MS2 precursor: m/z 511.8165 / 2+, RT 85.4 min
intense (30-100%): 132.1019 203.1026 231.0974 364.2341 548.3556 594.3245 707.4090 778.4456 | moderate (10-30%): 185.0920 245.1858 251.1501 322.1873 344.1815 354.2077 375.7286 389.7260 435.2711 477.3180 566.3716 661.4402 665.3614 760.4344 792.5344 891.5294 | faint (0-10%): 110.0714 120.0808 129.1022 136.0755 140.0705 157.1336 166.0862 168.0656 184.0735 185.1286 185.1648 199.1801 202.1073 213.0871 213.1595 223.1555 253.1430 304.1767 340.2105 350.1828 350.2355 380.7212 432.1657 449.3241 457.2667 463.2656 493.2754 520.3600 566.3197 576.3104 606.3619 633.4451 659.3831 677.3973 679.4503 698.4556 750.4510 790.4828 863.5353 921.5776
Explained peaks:
immonium H 110.0714
y1 132.1019
internal IA-CO 157.1336
internal IA 185.1286
a2 203.1026
b2-H2O 213.0871
internal IH-CO 223.1555
b2 231.0974
y2 245.1858
internal IH 251.1501
internal HIA 322.1873
b3 344.1815
b6(2+) 354.2077
internal LIH 364.2341
b7-H2O(2+) 380.7212
b7(2+) 389.7260
internal IHIA 435.2711
b4 457.2667
internal LIHI 477.3180
internal ELIH 493.2754
y5 566.3716
b5-H2O 576.3104
b5 594.3245
y6 679.4503
b6 707.4090
a7 750.4510
b7-H2O 760.4344
b7 778.4456
y7 792.5344
a8 863.5353
b8 891.5294
y8 921.5776
Candidate peptides:
- TELIHIALL: 99%
PTMs: none
Intensity explained: 73%
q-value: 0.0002
Protein match: All trans-polyprenyl-diphosphate synthase PDSS2 (PDSS2, Q86YH6)
Organism: Homo sapiens

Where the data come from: The material is from Homo sapiens. Recorded for this sample: extract: HLA-I bound peptides (immunoprecipitation). Which protease was used? None; the peptides were measured undigested. The instrument was Orbitrap Fusion Lumos, and the fragmentation method was HCD.